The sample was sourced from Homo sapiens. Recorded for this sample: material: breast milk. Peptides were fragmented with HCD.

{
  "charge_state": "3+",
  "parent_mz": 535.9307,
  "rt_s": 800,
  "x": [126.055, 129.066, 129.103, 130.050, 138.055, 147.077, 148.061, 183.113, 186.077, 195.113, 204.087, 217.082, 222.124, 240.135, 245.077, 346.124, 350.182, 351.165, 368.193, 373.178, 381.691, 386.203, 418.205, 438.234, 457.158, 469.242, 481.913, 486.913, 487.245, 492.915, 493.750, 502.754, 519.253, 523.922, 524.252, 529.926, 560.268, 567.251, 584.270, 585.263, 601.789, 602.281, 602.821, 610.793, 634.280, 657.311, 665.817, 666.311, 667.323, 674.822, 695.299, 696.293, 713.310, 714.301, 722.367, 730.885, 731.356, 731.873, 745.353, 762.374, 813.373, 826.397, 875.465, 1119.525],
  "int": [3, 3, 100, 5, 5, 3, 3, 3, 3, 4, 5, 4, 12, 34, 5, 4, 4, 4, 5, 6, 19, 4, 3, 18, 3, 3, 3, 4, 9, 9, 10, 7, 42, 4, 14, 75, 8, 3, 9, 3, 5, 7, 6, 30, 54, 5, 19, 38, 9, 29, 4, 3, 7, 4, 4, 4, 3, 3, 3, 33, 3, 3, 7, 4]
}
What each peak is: 130.05 is y1-H2O | 148.06 is y1 | 217.08 is internal-TD | 240.14 is b2-H2O | 245.08 is y2-NH3 | 346.12 is internal-TDE | 368.19 is b3-H2O | 373.18 is y6-NH3^2+ | 381.69 is y6^2+ | 386.20 is b3 | 418.21 is y3 | 438.23 is y7^2+ | 469.24 is b4-H2O | 492.92 is y12^3+ | 493.75 is y8-H2O^2+ | 502.75 is y8^2+ | 519.25 is y4 | 529.93 is precursor-H2O^3+ | 560.27 is y9^2+ | 584.27 is b5-H2O | 601.79 is y10-H2O^2+ | 602.28 is b5 | 610.79 is y10^2+ | 634.28 is y5 | 665.82 is y11-H2O^2+ | 666.31 is y11-NH3^2+ | 674.82 is y11^2+ | 713.31 is b6-H2O | 714.30 is b6-NH3 | 745.35 is y6-NH3 | 762.37 is y6 | 826.40 is b7-H2O | 875.47 is y7 | 1119.53 is y9
Best match: EKQTDEIKDTRNE
Confidence in the match: 0.99
PTMs: none | Elemental formula: C64H108N20O28 | Cleavages seen: 11 of 12 | Protein: Alpha-S1-casein (CSN1S1, P47710) | Taxon: Homo sapiens | Residues the ladder does not order: R11-N12